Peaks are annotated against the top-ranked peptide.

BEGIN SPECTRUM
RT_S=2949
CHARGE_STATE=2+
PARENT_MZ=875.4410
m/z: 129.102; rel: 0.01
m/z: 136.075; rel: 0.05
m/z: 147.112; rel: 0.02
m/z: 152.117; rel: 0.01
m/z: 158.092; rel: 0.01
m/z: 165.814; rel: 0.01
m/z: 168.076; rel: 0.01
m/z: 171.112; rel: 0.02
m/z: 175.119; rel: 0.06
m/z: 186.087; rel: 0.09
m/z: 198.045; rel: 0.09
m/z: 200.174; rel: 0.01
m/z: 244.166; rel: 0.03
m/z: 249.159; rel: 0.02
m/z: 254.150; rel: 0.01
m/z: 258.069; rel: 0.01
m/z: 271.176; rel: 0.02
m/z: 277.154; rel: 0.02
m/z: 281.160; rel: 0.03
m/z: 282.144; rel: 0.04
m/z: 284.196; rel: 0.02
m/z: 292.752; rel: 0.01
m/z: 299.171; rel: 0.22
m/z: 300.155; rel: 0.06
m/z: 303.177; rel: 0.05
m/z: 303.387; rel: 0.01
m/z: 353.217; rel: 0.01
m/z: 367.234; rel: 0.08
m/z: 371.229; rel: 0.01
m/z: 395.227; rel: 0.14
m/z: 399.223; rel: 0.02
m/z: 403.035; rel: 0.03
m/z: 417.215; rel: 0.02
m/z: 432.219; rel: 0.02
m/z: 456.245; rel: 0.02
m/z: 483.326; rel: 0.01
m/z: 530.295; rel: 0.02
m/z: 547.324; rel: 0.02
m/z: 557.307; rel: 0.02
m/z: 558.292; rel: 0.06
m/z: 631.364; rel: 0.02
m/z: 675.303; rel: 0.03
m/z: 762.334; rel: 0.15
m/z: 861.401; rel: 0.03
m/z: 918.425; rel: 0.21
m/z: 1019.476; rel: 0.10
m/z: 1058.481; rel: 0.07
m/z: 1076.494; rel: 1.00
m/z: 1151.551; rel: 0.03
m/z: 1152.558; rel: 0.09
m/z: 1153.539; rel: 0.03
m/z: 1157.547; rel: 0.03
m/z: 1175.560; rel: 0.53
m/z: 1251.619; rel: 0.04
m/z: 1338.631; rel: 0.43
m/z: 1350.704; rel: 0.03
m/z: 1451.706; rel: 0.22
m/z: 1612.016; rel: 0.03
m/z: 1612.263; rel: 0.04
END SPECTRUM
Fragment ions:
  136.075 immonium Y
  158.092 a2
  168.076 b2-H2O
  171.112 internal GI
  175.119 y1
  186.087 b2
  249.159 internal LY-CO
  271.176 a3
  277.154 internal LY
  281.160 b3-H2O
  282.144 b3-NH3
  284.196 internal GIL
  299.171 b3
  303.177 y3
  395.227 b4-NH3
  432.219 y4
  557.307 b5-H2O
  558.292 b5-NH3
  675.303 y7
  762.334 y8
  861.401 y9
  918.425 y10
  1019.476 y11
  1058.481 y12-H2O
  1076.494 y12
  1157.547 y13-H2O
  1175.560 y13
  1338.631 y14
  1451.706 y15
Candidates, best first:
1) QGILYVGTGVSGGEEGAR 99%
PTMs: none | Molecular formula: C74H120N22O27 | Theoretical neutral mass: 1748.8693 Da | Matched intensity: 81% | Cleavages seen: 13 of 17 | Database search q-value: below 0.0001 | Protein's organism: Schistosoma mansoni | Precursor neutral mass: 1748.867 Da | Order not fixed by the main ion series: Q1-G2, G12-E14, G16-A17

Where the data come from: The sample originates from Schistosoma mansoni. Sample conditions: material: esophageal fragment of adult worm; time: adult, 45 days after mouse infection. For digestion, trypsin was used. Acquisition instrument: Q Exactive HF.